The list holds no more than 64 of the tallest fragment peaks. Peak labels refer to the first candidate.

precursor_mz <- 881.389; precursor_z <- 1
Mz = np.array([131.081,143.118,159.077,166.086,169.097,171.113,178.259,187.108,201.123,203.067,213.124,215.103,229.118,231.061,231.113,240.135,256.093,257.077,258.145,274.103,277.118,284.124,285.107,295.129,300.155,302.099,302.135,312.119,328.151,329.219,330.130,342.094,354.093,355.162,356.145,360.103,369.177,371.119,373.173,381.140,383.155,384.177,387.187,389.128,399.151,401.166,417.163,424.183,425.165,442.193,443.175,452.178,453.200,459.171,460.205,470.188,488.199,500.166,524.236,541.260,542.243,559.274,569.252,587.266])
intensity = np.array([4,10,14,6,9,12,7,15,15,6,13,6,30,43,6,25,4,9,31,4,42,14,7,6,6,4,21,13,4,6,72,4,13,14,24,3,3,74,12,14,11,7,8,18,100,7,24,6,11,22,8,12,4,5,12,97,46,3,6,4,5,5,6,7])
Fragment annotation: int SA-CO at 131.08, int AV-CO at 143.12, int SA at 159.08, y1 at 166.09, int VS-H2O at 169.10, int AV at 171.11, int VS at 187.11, int VE-CO at 201.12, a2 at 203.07, int DV at 215.10, int VE at 229.12, b2 at 231.06, int VSA-H2O at 240.14, int VSA at 258.15, y2-H2O at 277.12, y2 at 295.13, int AVE at 300.16, a3 at 302.14, b3 at 330.13, int DVSA at 373.17, int SAVE at 387.19, b4-H2O at 399.15, b4 at 417.16, a5 at 460.21, b5-H2O at 470.19, b5 at 488.20, a6 at 559.27, b6-H2O at 569.25, b6 at 587.27
Proposed peptide: DDVSAVEF (secure)
Mods: none; Elemental formula: C38H56N8O16; Stretches of unproven order: none

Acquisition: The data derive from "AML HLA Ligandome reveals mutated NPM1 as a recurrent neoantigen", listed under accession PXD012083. Derived from Homo sapiens. Proteolytic digestion was not part of the sample preparation. Frag. method: HCD.